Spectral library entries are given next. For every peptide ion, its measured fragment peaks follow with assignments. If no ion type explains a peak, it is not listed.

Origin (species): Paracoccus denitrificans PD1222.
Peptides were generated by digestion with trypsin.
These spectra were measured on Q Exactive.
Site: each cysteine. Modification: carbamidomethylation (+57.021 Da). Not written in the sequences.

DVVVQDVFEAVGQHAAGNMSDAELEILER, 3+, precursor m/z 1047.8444
215.103  100 <b_2>, 314.172  98 <b_3>, 1194.073  22 <y_22^2>, 1476.705  20 <y_13>, 413.240  20 <b_4>,
1414.685  20 <y_26^2>, 1174.599  19 <y_10>, 343.162  18 <int VQD>, 1547.748  17 <y_14>, 1356.636  17 <y_25-NH3^2>,
1301.130  16 <y_24^2>, 970.966  15 <y_18^2>, 1365.150  15 <y_25^2>, 1618.783  14 <y_15>, 972.546  13 <y_8>,
442.230  13 <int VVQD>, 1940.919  13 <y_18>, 1056.008  12 <y_20^2>, 244.094  11 <int QD>, 1305.642  11 <y_11>,
656.327  10 <b_6>, 1243.609  10 <y_23^2>, 1087.561  10 <y_9>, 228.135  9 <int VQ>, 417.246  9 <y_3>,
1755.833  9 <y_16>, 772.458  8 <y_6>, 659.374  8 <y_5>, 541.297  8 <b_5>, 530.331  8 <y_4>,
878.420  8 <y_16^2>, 901.496  8 <y_7>, 755.393  7 <b_7>, 1020.995  7 <y_19^2 isotope>, 1185.552  6 <b_23^2>,
962.462  4 <y_18-NH3^2>, 1120.534  4 <y_21^2>, 1356.140  3 <y_25-H2O^2>, 1020.488  3 <y_19^2>, 1112.025  3 <b_22-H2O^2>,
1292.619  3 <y_24-NH3^2>, 447.227  3 <int VFEA>, 1111.537  3 <y_21-H2O^2>, 304.162  3 <y_2>, 327.204  2 <int VVQ>
Conf.: 0.99

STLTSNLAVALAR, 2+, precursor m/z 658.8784
600.384  100 <y_6>, 914.542  99 <y_9>, 1015.592  94 <y_10>, 284.161  70 <b_3-H2O>, 189.087  54 <b_2>,
827.509  48 <y_8>, 430.278  45 <y_4>, 529.351  44 <y_5>, 713.465  42 <y_7>, 161.092  35 <a_2>,
187.145  35 <int TL-CO>, 171.077  33 <b_2-H2O>, 175.119  30 <y_1>, 215.139  30 <int TL>, 1128.676  25 <y_11>,
403.221  19 <b_4>, 246.157  16 <y_2>, 359.241  15 <y_3>, 385.209  15 <b_4-H2O>, 197.129  13 <int TL-H2O>,
416.214  7 <int LTSN>, 256.165  7 <int ALA>, 998.569  6 <y_10-NH3>, 302.172  6 <b_3>, 315.167  6 <int SNL>,
897.510  5 <y_9-NH3>, 171.113  5 <int AV>, 555.836  4 <y_11-H2O^2>, 228.135  4 <int NL>, 200.140  3 <int NL-CO>
Conf.: 0.99

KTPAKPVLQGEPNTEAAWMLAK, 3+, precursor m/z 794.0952
1231.616  100 <y_11>, 616.312  51 <y_11^2>, 1149.662  48 <b_11>, 230.150  47 <b_2>, 297.193  37 <int PAK>,
1076.068  33 <y_20^2>, 790.424  33 <y_7>, 212.103  27 <int PN>, 1417.677  26 <y_13>, 218.151  26 <y_2>,
648.354  23 <y_5>, 212.139  21 <b_2-H2O>, 719.389  20 <y_6>, 919.469  20 <y_8>, 331.234  20 <y_3>,
462.275  18 <y_4>, 607.307  18 <y_11-H2O^2>, 1134.560  17 <y_10>, 607.801  16 <y_11-NH3^2>, 1854.956  14 <y_17>,
169.134  14 <int PV-CO>, 197.129  13 <int PV>, 624.337  12 <int PVLQGE>, 169.097  12 <int PA>, 442.195  11 <int EPNT>,
200.140  11 <y_2-H2O>, 398.240  10 <b_4>, 242.150  10 <int LQ>, 526.336  10 <b_5>, 438.271  10 <int PVLQ>,
310.213  9 <int PVL>, 185.129  9 <int LA>, 963.598  9 <b_9>, 928.473  9 <y_17^2 isotope>, 606.399  8 <int PAKPVL>,
1127.091  8 <y_21^2 isotope>, 315.130  8 <int QGE>, 313.151  8 <int PNT>, 1131.642  7 <b_11-H2O>, 184.109  7 <int PN-CO>,
270.146  5 <int TPA>, 1545.736  5 <y_14>, 927.976  5 <y_17^2>, 1067.559  5 <y_20-NH3^2>, 575.335  5 <b_11^2>,
992.028  5 <y_18^2>, 513.230  4 <int PNTEA>, 1126.587  4 <y_21^2>, 584.270  4 <int PNTEAA>
Conf.: 0.99

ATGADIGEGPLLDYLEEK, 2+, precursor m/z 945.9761
1362.677  100 <y_12>, 1176.618  67 <y_10>, 416.177  48 <b_5>, 136.076  43 <immonium Y>, 796.373  40 <y_6>,
681.348  39 <y_5>, 1119.599  38 <y_9>, 244.093  38 <int GAD>, 212.103  37 <b_3-H2O>, 345.141  33 <int TGAD>,
398.166  31 <b_5-H2O>, 511.253  25 <b_6-H2O>, 518.283  25 <y_4>, 1475.763  22 <y_13>, 173.093  22 <b_2>,
501.268  19 <a_6>, 909.461  19 <y_7>, 230.114  17 <b_3>, 529.263  17 <b_6>, 1590.789  15 <y_14>,
301.152  10 <b_4>, 697.320  10 <b_8-H2O>, 276.156  9 <y_2>, 145.097  9 <a_2>, 155.082  9 <b_2-H2O>,
147.113  8 <y_1>, 387.187  8 <y_3-H2O>, 1305.672  7 <y_11>, 258.144  7 <y_2-H2O>, 130.086  6 <y_1-NH3>,
229.119  6 <int DI>, 273.157  6 <a_4>, 405.195  5 <y_3>, 201.123  5 <int DI-CO>
Conf.: 0.90

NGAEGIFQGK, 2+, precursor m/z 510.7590
86.097  100 <immonium L/I>, 172.072  69 <b_2>, 243.109  53 <b_3>, 479.261  52 <y_4>, 649.368  48 <y_6>,
204.135  47 <y_2>, 778.410  42 <y_7>, 87.056  32 <a_1>, 120.081  31 <immonium F>, 129.103  30 <y_1-H2O>,
226.082  27 <b_3-NH3>, 144.077  26 <a_2>, 84.082  23 <immonium K-NH3>, 332.194  23 <y_3>, 102.056  21 <immonium E>,
315.165  19 <y_3-NH3>, 276.134  17 <int FQ>, 101.071  17 <immonium Q>, 147.113  15 <y_1>, 760.396  15 <y_7-H2O>,
849.449  11 <y_8>, 215.114  11 <a_3>, 314.183  11 <y_3-H2O>, 906.466  10 <y_9>, 186.124  9 <y_2-H2O>,
130.087  9 <y_1-NH3>, 129.066  9 <int GA>, 592.347  8 <y_5>, 225.099  8 <b_3-H2O>
Conf.: 0.99

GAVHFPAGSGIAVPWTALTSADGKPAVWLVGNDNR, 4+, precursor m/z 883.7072
1184.609  100 <y_22^2>, 1240.648  91 <y_11>, 1164.618  83 <b_13>, 1065.555  78 <b_12>, 881.427  69 <b_10>,
575.254  59 <y_5>, 289.161  51 <y_2>, 674.322  50 <y_6>, 512.260  43 <b_5>, 973.486  40 <y_8>,
284.141  36 <int PW>, 787.408  32 <y_7>, 533.279  28 <b_12^2>, 456.224  28 <int PWTA>, 994.504  26 <b_11>,
497.760  25 <b_11^2>, 385.188  22 <int PWT>, 1043.044  21 <y_20^2>, 900.956  21 <y_17^2 isotope>, 900.455  12 <y_17^2>,
992.515  11 <y_19^2>, 849.933  11 <y_16^2>, 441.216  11 <b_10^2>, 1425.769  11 <y_13>, 256.144  11 <int PW-CO>,
1799.896  10 <y_17>, 569.309  9 <int PWTAL>, 670.355  8 <int PWTALT>, 1698.880  8 <y_16>, 518.233  7 <y_4>,
372.187  6 <int ADGK>
Conf.: 0.99